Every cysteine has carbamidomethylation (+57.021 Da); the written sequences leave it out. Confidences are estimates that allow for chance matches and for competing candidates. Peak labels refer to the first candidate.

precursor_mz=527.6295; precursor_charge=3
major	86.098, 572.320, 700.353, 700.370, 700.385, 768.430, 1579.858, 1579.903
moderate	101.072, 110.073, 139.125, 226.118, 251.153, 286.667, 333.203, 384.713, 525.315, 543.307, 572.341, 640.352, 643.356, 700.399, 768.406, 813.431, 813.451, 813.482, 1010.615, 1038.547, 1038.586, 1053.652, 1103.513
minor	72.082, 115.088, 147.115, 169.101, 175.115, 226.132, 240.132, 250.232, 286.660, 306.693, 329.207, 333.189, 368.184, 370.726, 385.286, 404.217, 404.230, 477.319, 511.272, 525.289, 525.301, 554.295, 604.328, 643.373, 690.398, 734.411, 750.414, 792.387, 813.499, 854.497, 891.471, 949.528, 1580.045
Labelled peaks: y1 = 147.12; y2 = 333.19; y3 = 404.23; y5 = 572.32; y5^2+ = 286.66; y6 = 643.36; y7 = 700.39; y8 = 813.45; y10 = 1038.59; y14^2+ = 734.41; b5 = 543.31; b7 = 768.43; b7^2+ = 384.71; y10-NH3^2+ = 511.27; y12-NH3^2+ = 604.33; b5-H2O = 525.30; b7-H2O = 750.41; GAP internal = 226.12; imm V = 72.08; imm L/I = 86.10; imm Q = 101.07
Best match: LDKSVPQIGAPAAWK [99%]
Modifications: none
Elemental formula: C73H117N19O20
Monoisotopic mass: 1579.8722 Da
Mass error: -3.5 ppm
Bonds covered: 9 of 14
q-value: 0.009
Source protein: Peptidase S8 and S53, subtilisin, kexin, sedolisin (SGL43_05262, A0ABM9H3L1)
Location: 212-226
Taxon: Streptomyces globisporus
Measured neutral mass: 1579.867 Da
Residues whose order the peaks leave open: D2-V5, P6-Q7, P11-A12

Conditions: The sample was obtained from Streptomyces globisporus. Mycelium sonicated in ammonium bicarbonate, TCA/acetone precipitation, DTT reduction, iodoacetamide alkylation, trypsin/LysC digestion; microflow C18 LC (90 min gradient) on a TripleTOF 5600, positive ESI, data-dependent acquisition. The sample: material: mycelium; setting: rhizosphere isolate of wild medicinal plants; medium: ISP-4 broth; time: 3 days growth; extract: intracellular proteins, tryptic digest. Digest: trypsin. Run on TripleTOF 5600.